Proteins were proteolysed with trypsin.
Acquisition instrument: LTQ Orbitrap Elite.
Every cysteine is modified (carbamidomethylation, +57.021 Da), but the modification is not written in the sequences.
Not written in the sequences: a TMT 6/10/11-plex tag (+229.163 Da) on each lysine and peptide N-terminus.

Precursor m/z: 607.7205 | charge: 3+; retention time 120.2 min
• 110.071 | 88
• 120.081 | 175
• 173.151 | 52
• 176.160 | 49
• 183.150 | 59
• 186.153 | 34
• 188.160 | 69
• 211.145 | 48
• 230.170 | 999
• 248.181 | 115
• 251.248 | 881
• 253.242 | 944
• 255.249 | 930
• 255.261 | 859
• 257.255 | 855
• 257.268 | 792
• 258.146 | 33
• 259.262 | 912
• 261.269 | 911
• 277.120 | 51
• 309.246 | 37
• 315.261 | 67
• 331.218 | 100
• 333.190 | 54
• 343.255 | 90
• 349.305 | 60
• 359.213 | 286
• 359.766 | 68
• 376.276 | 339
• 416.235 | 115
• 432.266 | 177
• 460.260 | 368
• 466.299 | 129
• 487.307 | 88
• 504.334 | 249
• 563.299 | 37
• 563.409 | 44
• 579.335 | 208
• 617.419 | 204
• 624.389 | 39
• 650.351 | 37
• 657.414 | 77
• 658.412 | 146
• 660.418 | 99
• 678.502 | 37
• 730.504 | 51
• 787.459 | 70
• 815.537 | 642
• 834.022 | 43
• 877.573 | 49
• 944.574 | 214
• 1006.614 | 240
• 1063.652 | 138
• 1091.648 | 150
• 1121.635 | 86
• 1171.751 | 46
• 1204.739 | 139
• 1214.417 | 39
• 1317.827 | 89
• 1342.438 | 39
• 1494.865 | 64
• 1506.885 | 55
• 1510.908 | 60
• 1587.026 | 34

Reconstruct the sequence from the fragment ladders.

The 3+ precursor ion, m/z 607.7205, has neutral mass 1820.140 Da.

y series, reading in from the C-terminus, initial value water plus a proton (19.018):
y1 376.276: +357.258 = K(+229.16)
y2 504.334: +128.058 = Q
y3 617.419: +113.085 = L/I
y4 730.504: +113.085 = L/I
y5 877.573: +147.069 = F
y6 1006.614: +129.041 = E
y7 1121.635: +115.021 = perhaps D
Whole peptide (MH+) minus the last y ion: 699.51 = possibly K(+229.16) + L/I, after taking off the terminal +229.16

The b-ion series, read from the N-terminus, with a start of 1.007 (one proton):
b1 343.255: +342.248 = L/I with the terminal +229.16
b3 815.537: +472.282 = possibly D + K(+229.16)
b4 944.574: +129.037 = E
b5 1091.648: +147.074 = F
b6 1204.739: +113.091 = L/I
b7 1317.827: +113.088 = L/I
Gap from the last b ion to MH+ - H2O: 485.31 = possibly K(+229.16) + Q

The complement of y 1121.635 lies 357.26 from b 343.255: K(+229.16)

Sequence with mass gaps: LK<115.021>EFLLQK. Each L may be isoleucine.

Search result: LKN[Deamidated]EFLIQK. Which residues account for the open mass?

The gap of 115.021 is N[Deamidated], calculated 115.027.
The peptide's calculated mass is 1820.138 Da.

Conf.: secure, 99%
Explained peaks: 230.170 = tag ion, 815.537 = b3, 376.276 = y1, 504.334 = y2, 1006.614 = y6, 944.574 = b4, 617.419 = y3, 120.081 = imm F, 1091.648 = b5, 1204.739 = b6, 1063.652 = a5, 343.255 = b1, 1317.827 = b7, 487.307 = y2-NH3, 1121.635 = y7, 315.261 = a1, 730.504 = y4, 877.573 = y5